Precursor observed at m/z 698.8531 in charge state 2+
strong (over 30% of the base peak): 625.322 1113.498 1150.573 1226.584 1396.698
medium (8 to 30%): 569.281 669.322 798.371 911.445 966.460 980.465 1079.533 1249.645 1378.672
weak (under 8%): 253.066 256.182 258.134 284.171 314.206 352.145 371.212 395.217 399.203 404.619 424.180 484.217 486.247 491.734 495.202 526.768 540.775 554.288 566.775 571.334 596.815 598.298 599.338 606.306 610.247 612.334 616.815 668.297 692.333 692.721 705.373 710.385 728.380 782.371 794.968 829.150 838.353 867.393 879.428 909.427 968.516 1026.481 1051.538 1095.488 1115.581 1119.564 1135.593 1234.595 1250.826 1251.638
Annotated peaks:
mz,ion
554.29,y5
669.32,y6 +D
798.37,y7 +E
911.45,y8 +L
1026.48,y9 +D
1113.50,y10 +S
1226.58,y11 +I
486.25,b5
599.34,b6 +L
728.38,b7 +E
980.47,b9 +DH
1079.53,b10 +V
1150.57,b11 +A
1249.65,b12 +V
625.32,b12++
1095.49,y10-H2O
566.78,b11-H2O++
1051.54,a10
1396.70,prec
314.21,internal IIS
Putative peptide: GIISDLEDHVAVE
Match confidence: 0.99
Mods: none
Elemental formula: C60H97N15O23
Monoisotopic mass: 1395.6882 Da
Mass error: +2.5 ppm
Explained intensity: 70%
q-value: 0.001
Observed mass: 1395.692 Da
Residues the ladder does not order: G1-I2

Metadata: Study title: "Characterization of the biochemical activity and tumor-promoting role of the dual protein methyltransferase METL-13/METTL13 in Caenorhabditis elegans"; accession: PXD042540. The sample was prepared from Caenorhabditis elegans. Mixed-stage worm extracts; EEF-1A enriched on strong cation exchange spin columns, gel band (~50 kDa) excised, in-gel chymotrypsin or Glu-C digestion, C18 desalting; nanoLC-MS/MS on Q Exactive or timsTOF Pro. Digestion protease: Glu-C.